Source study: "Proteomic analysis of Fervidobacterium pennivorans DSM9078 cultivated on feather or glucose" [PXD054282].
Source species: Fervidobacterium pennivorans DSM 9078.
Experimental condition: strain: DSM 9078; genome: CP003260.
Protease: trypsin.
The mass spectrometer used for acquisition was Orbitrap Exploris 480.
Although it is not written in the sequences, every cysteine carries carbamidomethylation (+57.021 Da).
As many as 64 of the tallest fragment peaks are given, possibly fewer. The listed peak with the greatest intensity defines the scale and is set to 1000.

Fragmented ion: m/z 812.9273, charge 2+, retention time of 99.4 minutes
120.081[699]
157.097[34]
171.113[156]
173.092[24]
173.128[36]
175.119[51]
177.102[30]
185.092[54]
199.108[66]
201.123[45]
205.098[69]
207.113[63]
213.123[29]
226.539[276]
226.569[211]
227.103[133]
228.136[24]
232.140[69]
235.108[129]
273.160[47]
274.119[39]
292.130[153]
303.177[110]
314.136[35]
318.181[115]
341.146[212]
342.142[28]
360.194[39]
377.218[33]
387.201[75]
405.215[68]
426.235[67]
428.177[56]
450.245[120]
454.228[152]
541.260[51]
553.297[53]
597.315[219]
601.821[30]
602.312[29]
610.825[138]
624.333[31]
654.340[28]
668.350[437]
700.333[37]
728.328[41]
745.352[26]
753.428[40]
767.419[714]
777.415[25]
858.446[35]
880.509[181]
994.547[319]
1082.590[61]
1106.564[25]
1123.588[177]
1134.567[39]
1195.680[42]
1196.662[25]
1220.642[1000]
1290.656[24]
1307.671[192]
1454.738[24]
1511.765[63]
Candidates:
  IGFSPENIVAFFAGR, probability 99%
Modifications: none | Calculated mass: 1623.8409 Da | Precursor mass error: -0.5 ppm | Backbone bonds with an ion: 14 of 14 | Protein's organism: Fervidobacterium pennivorans | Observed mass: 1623.840 Da | Residues the ladder does not order: none
Ions assigned: immonium F 120.081; int SP-CO 157.097; b2 171.113; y1 175.119; int GF-CO 177.102; int SP 185.092; int PE-CO 199.108; int GF 205.098; int FS-CO 207.113; int PE 227.103; int NI 228.136; y2 232.140; int FS 235.108; int GFS-H2O 274.119; int GFS 292.130; y3 303.177; int SPE 314.136; b3 318.181; int PEN 341.146; a4 377.218; b4-H2O 387.201; b4 405.215; int SPEN 428.177; y4 450.245; int PENI 454.228; y10-H2O(2+) 553.297; y5 597.315; y11-H2O(2+) 601.821; y11-NH3(2+) 602.312; y11(2+) 610.825; int PENIVA 624.333; y12(2+) 654.340; y6 668.350; b7-NH3 728.328; b7 745.352; y7 767.419; y8 880.509; y9 994.547; y10-NH3 1106.564; y10 1123.588; y11 1220.642; y12-NH3 1290.656; y12 1307.671; y13 1454.738; y14 1511.765